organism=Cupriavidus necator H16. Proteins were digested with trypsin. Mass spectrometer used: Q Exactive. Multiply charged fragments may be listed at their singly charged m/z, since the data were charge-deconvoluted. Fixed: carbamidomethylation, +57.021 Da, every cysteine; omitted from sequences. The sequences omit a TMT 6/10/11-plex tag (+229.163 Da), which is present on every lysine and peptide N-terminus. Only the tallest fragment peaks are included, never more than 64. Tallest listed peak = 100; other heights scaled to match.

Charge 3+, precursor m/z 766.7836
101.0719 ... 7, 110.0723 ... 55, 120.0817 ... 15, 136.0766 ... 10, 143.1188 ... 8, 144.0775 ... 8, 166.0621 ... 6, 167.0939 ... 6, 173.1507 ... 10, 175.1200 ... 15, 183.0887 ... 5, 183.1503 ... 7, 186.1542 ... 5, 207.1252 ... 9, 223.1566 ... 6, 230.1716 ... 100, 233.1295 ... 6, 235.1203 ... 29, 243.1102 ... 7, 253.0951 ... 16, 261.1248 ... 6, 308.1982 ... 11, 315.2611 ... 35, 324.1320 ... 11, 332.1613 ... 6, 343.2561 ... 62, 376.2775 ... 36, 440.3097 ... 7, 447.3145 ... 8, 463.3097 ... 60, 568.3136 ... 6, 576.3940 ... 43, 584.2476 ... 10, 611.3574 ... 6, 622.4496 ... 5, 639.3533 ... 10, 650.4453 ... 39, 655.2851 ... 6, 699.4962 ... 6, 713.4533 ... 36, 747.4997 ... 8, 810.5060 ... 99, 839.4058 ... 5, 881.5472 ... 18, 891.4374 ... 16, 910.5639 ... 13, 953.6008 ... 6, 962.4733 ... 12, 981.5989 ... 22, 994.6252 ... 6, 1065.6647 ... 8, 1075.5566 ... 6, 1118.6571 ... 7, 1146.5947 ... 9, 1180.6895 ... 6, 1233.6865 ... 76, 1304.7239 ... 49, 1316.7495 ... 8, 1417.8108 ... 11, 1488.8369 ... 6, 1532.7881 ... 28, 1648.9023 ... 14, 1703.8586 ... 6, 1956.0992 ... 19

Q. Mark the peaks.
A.
whole tag 230.1716
y5 810.5060
b9 1233.6865
b1 343.2561
y2 463.3097
H immonium 110.0723
b10 1304.7239
y3 576.3940
b4 650.4453
y1 376.2775
y4 713.4533
a1 315.2611
PH internal 235.1203
b7 981.5989
y16 1956.0992
y6 881.5472
HD internal 253.0951
y13 1648.9023
b6 910.5639
AHD internal 324.1320
PPL internal 308.1982
b11 1417.8108
Y immonium 136.0766
PYAHD internal 584.2476
PPLPYA internal 639.3533
PH-CO internal 207.1252
y8 1065.6647
b5 747.4997
b8 1118.6571
b2 440.3097
PY internal 261.1248
PY-CO internal 233.1295
PYAHDA internal 655.2851
PYA internal 332.1613
y7 994.6252
PPLPY internal 568.3136
y9 1180.6895
a7 953.6008
b12 1488.8369
a4 622.4496

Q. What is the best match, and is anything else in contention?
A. LPPLPYAHDALAPHISK
Posterior probability: 99%

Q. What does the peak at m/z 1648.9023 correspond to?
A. That's y13 at m/z 1648.9023, in other words the last 13 residues (PYAHDALAPHISK), charge 1+.